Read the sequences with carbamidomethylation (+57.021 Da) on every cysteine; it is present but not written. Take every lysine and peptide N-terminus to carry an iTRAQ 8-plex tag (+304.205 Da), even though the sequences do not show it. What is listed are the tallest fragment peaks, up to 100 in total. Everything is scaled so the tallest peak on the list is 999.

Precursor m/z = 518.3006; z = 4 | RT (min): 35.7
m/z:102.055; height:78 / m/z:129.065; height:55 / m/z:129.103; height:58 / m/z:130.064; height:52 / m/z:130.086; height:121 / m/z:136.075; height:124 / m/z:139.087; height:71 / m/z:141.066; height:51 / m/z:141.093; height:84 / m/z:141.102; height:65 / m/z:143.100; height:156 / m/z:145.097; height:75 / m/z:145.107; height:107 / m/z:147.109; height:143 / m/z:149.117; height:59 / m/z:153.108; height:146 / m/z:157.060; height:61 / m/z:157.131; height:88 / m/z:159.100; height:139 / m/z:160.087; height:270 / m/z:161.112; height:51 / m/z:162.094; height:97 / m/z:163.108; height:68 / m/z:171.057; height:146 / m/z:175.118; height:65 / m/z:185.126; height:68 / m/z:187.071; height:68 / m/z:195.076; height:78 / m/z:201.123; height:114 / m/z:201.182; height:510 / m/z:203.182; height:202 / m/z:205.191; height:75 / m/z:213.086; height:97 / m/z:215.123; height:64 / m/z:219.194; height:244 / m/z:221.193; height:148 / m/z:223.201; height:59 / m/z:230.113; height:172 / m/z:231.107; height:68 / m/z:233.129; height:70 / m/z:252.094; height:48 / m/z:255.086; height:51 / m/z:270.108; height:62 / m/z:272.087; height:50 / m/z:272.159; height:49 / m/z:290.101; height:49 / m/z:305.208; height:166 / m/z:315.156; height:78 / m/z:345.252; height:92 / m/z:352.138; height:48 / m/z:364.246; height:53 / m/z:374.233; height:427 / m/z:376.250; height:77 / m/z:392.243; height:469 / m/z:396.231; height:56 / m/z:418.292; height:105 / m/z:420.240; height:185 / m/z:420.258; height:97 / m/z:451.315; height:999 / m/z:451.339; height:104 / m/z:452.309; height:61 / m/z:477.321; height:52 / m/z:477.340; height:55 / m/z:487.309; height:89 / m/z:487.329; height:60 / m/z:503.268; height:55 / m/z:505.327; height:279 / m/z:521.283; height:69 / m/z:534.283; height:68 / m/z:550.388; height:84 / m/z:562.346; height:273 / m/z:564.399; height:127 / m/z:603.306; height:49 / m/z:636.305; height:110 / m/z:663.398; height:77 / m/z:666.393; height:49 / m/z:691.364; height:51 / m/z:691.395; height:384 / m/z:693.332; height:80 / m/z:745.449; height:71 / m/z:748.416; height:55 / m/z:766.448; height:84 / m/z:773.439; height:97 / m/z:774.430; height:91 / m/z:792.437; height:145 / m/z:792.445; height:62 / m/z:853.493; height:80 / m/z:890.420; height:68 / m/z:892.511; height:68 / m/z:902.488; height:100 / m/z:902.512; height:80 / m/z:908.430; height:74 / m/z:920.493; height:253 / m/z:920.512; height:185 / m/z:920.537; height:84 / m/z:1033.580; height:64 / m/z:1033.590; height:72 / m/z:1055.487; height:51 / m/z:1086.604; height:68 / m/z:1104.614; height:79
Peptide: SLGETQLALSSDLK 0.99
Modifications: only the fixed ones
Theoretical neutral mass: 2069.1830 Da
Mass error: -4.7 ppm
Cleavages seen: 11 of 13
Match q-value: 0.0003
Protein match: Cytoskeleton-associated protein 4 (Ckap4, Q8BMK4)
Taxon: Mus musculus
Fragment assignments:
  451.315 y1+
  564.399 y2+
  853.493 y5+
  392.243 b1+
  505.327 b2+
  562.346 b3+
  691.395 b4+
  792.437 b5+
  920.493 b6+
  1033.580 b7+
  1104.614 b8+
  774.430 b5-H2O+
  902.488 b6-H2O+
  1086.604 b8-H2O+
  364.246 a1+
  663.398 a4+
  272.159 internal ALS
  102.055 imm E

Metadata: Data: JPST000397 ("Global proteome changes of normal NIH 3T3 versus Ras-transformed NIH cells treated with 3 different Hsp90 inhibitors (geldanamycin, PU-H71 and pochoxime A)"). Sample source (organism): Mus musculus. Sample conditions: material: cultured fibroblast cells; time: 24 h treatment; medium: DMEM with 10% fetal bovine serum; mixed in run: normal NIH-3T3 and Ras-transformed NIH-3T3 cells treated with vehicle (DMSO), geldanamycin, PU-H71 or pochoxime A. The digesting enzyme was trypsin. Recorded on TripleTOF 5600.